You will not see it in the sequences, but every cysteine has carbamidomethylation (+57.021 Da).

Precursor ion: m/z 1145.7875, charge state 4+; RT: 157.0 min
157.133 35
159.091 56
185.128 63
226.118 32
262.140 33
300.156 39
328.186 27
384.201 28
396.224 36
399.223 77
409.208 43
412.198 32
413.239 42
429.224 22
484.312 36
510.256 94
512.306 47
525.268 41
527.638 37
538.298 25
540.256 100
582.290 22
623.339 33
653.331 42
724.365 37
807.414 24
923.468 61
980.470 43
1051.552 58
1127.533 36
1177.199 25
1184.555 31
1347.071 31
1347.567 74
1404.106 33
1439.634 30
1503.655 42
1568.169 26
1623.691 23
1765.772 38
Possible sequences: not identified

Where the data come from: The sample is from Arabidopsis thaliana. Digestion enzyme: trypsin.